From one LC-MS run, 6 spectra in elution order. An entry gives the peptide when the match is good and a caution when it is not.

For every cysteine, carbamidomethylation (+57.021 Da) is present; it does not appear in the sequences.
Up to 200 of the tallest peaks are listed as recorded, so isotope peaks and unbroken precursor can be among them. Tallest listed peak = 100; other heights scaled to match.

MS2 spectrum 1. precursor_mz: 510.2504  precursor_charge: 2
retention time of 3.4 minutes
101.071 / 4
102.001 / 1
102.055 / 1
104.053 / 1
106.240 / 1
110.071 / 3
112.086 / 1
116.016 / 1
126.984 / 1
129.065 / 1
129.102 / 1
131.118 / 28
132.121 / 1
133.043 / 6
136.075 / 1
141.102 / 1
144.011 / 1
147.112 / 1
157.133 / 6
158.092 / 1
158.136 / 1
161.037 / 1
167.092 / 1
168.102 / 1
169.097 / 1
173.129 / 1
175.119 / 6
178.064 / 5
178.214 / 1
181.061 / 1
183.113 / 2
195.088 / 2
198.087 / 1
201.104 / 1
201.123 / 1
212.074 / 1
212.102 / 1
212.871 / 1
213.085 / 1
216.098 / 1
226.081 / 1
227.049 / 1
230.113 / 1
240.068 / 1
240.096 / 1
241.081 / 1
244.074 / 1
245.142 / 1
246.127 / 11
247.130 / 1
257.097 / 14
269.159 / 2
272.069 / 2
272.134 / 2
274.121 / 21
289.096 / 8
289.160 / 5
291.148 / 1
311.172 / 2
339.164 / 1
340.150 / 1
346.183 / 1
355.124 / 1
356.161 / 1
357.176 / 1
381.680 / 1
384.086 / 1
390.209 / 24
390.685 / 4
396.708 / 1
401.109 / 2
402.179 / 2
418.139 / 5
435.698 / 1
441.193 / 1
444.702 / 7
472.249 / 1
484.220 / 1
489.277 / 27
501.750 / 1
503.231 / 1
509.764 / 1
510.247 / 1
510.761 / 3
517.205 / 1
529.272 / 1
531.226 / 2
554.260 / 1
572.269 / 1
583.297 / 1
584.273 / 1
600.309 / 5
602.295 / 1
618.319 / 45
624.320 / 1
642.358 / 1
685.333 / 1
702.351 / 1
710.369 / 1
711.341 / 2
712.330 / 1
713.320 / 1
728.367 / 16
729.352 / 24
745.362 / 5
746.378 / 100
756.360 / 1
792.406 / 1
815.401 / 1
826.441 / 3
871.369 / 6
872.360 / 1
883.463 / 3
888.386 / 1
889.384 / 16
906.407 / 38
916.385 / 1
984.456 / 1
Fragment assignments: 101.071 Imm-Q, 102.055 Imm-E, 112.086 Imm-R-17, 133.043 Imm-C(cam), 158.092 y(1)-17, 173.129 int. VT-28, 175.119 y(1), 183.113 int. VT-18, 198.087 int. TN-18, 201.123 int. VT, 216.098 int. TN, 245.142 y(4)^2+, 246.127 a(2), 247.130 a(2) M+1, 272.134 y(2)-17, 274.121 b(2), 289.096 int. CQ, 289.160 y(2), 339.164 int. QEV-18, 357.176 int. QEV, 390.209 y(3), 402.179 b(3), 418.139 int. CQE, 444.702 y(7)-18^2+, 472.249 y(4)-17, 489.277 y(4), 503.231 a(4), 510.247 precursor^2+, 517.205 int. CQEV, 531.226 b(4), 600.309 y(5)-18, 618.319 y(5), 728.367 y(6)-18, 729.352 y(6)-17, 746.378 y(6), 889.384 y(7)-17, 906.407 y(7)
Peptide: LCQEVTNR
Reliability: high, 99%
Intensity explained: 75%

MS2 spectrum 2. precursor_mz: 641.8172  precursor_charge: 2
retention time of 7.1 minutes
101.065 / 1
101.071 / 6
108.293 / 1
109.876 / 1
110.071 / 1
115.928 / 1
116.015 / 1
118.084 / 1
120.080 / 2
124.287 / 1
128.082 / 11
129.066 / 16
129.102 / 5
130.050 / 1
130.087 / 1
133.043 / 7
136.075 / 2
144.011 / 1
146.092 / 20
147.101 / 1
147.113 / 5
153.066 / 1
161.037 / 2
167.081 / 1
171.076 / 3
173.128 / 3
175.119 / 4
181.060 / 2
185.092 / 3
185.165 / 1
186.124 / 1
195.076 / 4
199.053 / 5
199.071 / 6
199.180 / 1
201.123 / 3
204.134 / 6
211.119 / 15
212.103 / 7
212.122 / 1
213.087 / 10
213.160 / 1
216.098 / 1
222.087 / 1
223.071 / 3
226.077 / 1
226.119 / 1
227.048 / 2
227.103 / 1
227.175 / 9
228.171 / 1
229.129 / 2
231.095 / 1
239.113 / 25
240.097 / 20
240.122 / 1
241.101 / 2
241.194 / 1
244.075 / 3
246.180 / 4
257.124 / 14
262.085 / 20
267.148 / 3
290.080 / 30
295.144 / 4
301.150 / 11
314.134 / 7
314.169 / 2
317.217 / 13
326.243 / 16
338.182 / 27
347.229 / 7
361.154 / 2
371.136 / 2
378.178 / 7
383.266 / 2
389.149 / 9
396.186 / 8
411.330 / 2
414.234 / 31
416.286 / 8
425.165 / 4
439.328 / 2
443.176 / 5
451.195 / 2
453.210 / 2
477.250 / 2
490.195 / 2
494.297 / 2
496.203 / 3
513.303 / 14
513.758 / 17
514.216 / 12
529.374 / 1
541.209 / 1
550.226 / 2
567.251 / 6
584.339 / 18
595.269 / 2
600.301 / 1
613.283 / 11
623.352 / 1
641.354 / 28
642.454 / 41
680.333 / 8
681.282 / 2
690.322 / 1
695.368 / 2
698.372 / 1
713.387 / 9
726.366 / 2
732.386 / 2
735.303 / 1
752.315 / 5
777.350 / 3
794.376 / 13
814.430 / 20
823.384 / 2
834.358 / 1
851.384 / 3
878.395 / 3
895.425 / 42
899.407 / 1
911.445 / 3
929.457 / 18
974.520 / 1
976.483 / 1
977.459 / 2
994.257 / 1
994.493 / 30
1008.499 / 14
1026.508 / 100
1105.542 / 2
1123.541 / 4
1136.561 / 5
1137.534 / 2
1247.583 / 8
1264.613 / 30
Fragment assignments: nothing assigned
Peptide: unknown

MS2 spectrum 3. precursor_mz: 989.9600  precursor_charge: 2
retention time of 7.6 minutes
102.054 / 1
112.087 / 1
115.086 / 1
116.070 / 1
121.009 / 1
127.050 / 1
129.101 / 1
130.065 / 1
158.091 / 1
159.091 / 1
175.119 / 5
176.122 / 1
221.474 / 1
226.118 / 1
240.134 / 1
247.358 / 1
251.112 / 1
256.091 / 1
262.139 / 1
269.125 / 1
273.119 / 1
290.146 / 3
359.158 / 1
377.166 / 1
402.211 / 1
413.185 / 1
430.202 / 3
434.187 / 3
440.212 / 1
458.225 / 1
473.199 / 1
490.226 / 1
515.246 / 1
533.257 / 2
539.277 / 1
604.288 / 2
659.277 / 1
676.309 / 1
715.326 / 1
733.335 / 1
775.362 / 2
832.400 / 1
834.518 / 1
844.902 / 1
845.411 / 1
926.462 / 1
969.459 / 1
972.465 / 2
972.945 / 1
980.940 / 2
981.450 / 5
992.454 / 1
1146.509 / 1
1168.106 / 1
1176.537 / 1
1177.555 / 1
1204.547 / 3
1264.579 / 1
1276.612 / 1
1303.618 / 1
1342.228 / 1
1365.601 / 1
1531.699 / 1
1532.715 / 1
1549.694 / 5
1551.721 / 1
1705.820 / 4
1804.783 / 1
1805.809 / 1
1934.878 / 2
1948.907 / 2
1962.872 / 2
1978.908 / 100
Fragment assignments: 102.054 Imm-E, 112.087 Imm-R-17, 127.050 b(2)-18, 158.091 y(1)-17, 159.091 Imm-W, 175.119 y(1), 176.122 y(1) M+1, 256.091 b(3)-18, 273.119 y(2)-17, 290.146 y(2), 402.211 a(4), 413.185 b(4)-17, 430.202 b(4), 473.199 y(4)-17, 490.226 y(4), 659.277 y(5)-17, 676.309 y(5), 715.326 b(7), 775.362 y(6), 844.902 y(15)-17^2+, 845.411 y(15)-17^2+ M+1, 980.940 precursor-18^2+, 981.450 precursor-17^2+, 1177.555 y(10), 1204.547 b(12), 1264.579 y(11), 1303.618 b(13), 1531.699 y(14)-18, 1532.715 y(14)-18 M+1, 1549.694 y(14), 1705.820 y(15), 1804.783 b(17), 1978.908 precursor
Peptide: GSERPSTSSVSEVWAEDR
Reliability: fairly high, 90%
Intensity explained: 81%

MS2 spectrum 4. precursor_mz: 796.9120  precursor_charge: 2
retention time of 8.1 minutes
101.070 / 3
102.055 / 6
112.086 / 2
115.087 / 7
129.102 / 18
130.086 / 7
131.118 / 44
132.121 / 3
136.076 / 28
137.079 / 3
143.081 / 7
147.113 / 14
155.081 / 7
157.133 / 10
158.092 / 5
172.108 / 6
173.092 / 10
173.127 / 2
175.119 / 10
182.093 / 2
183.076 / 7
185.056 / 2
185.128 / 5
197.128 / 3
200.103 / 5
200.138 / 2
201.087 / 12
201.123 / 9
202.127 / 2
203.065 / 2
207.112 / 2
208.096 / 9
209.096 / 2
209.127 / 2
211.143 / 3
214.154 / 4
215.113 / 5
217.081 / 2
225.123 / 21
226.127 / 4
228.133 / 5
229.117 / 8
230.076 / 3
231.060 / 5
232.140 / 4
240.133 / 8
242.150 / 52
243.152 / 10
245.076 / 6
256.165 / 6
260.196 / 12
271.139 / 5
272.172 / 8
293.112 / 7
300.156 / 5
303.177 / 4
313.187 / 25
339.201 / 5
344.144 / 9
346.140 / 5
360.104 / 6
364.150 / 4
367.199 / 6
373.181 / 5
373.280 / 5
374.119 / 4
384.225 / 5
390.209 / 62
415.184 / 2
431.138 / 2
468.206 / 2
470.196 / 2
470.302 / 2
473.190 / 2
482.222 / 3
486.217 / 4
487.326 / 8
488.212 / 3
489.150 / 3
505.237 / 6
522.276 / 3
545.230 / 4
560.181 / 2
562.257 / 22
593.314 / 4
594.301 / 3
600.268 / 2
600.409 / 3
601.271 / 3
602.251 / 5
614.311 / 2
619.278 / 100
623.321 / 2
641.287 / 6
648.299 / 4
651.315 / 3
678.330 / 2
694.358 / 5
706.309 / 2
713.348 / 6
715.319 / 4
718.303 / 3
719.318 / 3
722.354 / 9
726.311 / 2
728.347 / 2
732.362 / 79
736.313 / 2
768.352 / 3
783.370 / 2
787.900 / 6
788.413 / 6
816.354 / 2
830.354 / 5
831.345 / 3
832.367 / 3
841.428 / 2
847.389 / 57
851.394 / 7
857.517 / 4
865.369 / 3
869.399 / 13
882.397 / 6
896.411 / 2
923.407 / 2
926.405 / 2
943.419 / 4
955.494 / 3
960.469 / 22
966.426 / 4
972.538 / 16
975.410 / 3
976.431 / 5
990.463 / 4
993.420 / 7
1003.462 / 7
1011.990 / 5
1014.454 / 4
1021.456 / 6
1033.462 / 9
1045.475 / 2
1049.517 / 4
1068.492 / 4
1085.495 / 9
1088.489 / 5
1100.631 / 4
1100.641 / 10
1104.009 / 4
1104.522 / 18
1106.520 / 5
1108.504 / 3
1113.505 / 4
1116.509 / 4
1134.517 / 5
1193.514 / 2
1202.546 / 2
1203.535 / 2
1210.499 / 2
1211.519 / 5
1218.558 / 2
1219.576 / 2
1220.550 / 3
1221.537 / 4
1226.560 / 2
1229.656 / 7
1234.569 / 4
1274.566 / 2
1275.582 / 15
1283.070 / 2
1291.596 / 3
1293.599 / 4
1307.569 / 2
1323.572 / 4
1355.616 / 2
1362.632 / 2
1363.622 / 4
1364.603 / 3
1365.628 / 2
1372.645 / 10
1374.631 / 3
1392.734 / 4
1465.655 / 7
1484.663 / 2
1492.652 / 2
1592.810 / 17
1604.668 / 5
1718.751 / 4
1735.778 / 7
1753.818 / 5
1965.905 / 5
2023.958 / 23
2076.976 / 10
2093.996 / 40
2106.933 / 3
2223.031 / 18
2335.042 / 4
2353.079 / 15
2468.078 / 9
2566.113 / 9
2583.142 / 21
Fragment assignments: 101.070 Imm-Q, 102.055 a(1), 129.102 y(1)-18, 130.086 y(1)-17, 136.076 Imm-Y, 137.079 Imm-Y M+1, 147.113 y(1), 173.092 a(2), 183.076 b(2)-18, 201.087 b(2), 260.196 y(2), 346.140 b(3)-18, 364.150 b(3), 373.280 y(3), 470.302 y(4)-17, 487.326 y(4), 488.212 b(8)-18^2+, 545.230 b(9)-17^2+, 600.409 y(5), 602.251 b(10)-17^2+, 718.303 b(6)-18, 736.313 b(6), 787.900 precursor-18^2+, 788.413 precursor-17^2+, 857.517 y(7), 865.369 b(7), 955.494 y(8)-17, 972.538 y(8), 975.410 b(8)-18, 993.420 b(8), 1088.489 b(9)-18, 1100.631 y(9), 1106.520 b(9), 1202.546 b(10)-18, 1203.535 b(10)-17, 1220.550 b(10), 1229.656 y(10), 1392.734 y(11), 1592.810 precursor
Peptide: EAYEKDEQINLLK
Reliability: fairly high, 90%
Intensity explained: 17%

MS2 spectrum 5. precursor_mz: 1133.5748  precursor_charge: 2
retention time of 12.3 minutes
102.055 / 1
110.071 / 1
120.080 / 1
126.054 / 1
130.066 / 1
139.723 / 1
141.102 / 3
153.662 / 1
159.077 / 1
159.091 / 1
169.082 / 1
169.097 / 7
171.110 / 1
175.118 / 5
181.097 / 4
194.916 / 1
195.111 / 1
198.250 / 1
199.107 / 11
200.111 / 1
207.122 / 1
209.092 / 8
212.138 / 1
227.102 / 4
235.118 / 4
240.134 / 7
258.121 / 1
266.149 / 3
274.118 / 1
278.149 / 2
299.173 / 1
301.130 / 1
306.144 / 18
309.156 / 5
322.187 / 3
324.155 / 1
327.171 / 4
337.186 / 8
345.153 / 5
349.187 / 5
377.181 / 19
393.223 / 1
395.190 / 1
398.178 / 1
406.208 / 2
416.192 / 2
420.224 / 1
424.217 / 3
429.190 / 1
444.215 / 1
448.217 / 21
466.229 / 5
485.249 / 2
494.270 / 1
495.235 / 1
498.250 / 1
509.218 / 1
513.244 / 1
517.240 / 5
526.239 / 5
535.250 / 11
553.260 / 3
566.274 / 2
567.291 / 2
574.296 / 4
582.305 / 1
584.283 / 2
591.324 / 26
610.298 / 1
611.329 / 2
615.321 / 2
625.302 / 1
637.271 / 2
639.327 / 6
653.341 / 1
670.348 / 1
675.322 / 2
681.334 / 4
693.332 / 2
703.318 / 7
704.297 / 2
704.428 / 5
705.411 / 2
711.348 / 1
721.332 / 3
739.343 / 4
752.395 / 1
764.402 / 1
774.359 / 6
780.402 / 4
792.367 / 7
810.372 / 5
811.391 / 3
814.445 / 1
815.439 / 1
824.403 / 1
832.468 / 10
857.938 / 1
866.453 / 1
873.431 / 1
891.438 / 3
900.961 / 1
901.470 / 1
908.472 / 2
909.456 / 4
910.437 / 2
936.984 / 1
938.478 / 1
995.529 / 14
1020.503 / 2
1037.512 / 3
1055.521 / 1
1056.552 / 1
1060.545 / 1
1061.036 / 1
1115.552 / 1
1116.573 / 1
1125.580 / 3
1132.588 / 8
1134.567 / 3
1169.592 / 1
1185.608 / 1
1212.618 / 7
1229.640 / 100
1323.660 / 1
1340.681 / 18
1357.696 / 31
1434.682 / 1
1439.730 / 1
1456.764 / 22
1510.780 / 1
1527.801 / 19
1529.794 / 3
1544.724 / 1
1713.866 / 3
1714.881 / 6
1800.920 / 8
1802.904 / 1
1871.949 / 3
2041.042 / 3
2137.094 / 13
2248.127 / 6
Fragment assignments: 102.055 a(1), 110.071 Imm-H, 120.080 Imm-F, 141.102 int. PA-28, 159.077 int. AS, 159.091 Imm-W, 169.097 int. PA, 175.118 y(1), 195.111 int. PP, 199.107 a(2), 200.111 a(2) M+1, 207.122 int. PH-28, 209.092 b(2)-18, 227.102 b(2), 235.118 int. PH, 240.134 int. PAA, 258.121 int. WA, 266.149 int. PPA, 274.118 int. SW, 299.173 int. AVQ, 301.130 int. HY, 306.144 b(3)-18, 322.187 y(2), 324.155 b(3), 337.186 int. PPAA, 345.153 int. ASW, 377.181 b(4)-18, 393.223 y(3), 395.190 b(4), 416.192 int. AASW, 424.217 int. PPAAS, 429.190 int. HYQ, 448.217 b(5)-18, 466.229 b(5), 485.249 int. WAVQ, 494.270 y(4), 513.244 int. PAASW, 526.239 int. QPHY, 535.250 b(6)-18, 553.260 b(6), 574.296 y(5)-17, 584.283 int. PAASWA, 591.324 y(5), 610.298 int. PPAASW, 615.321 y(10)^2+, 639.327 int. PHYQL, 670.348 y(11)-18^2+, 711.348 a(7), 721.332 b(7)-18, 739.343 b(7), 764.402 y(13)^2+, 792.367 b(8)-18, 810.372 b(8), 815.439 y(7)-17, 832.468 y(7), 891.438 b(9)-18, 900.961 y(15)^2+, 901.470 y(15)^2+ M+1, 995.529 y(8), 1037.512 b(10), 1060.545 y(19)-17^2+, 1115.552 y(9)-17, 1212.618 y(10)-17, 1229.640 y(10), 1340.681 y(11)-17, 1357.696 y(11), 1434.682 b(13), 1439.730 y(12)-17, 1456.764 y(12), 1510.780 y(13)-17, 1527.801 y(13), 1544.724 b(14)-18, 1800.920 y(15), 1871.949 y(16), 2137.094 y(19)
Peptide: EPPAASWAVQPHYQLPTAFR
Reliability: high, 99%
Intensity explained: 78%

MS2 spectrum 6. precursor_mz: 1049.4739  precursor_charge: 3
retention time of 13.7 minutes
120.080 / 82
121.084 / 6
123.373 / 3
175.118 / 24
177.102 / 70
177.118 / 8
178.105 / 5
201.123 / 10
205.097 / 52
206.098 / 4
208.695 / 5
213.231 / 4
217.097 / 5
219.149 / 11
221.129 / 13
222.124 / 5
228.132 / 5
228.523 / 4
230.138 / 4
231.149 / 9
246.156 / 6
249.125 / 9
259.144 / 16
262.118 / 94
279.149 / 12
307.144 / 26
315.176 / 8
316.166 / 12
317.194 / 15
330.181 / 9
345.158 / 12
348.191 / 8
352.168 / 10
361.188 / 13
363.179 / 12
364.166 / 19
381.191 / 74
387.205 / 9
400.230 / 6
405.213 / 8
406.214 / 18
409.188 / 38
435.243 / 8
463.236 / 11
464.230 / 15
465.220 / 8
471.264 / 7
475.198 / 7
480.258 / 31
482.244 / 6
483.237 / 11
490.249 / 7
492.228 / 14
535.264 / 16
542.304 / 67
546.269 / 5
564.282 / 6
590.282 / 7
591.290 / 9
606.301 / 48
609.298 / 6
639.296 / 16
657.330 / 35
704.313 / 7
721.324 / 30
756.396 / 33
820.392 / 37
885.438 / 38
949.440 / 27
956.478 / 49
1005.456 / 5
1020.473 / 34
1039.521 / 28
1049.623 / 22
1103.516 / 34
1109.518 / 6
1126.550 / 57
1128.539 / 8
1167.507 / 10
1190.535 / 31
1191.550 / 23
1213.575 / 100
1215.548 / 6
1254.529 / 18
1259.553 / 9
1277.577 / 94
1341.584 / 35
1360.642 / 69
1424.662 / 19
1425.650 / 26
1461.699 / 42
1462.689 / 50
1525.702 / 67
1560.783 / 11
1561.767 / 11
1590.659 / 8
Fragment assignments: nothing assigned
Peptide: not identified

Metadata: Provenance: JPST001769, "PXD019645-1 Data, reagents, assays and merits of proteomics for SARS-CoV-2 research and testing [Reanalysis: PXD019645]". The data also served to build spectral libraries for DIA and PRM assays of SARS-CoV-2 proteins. Digest: trypsin. The measurements were made on Orbitrap Fusion Lumos.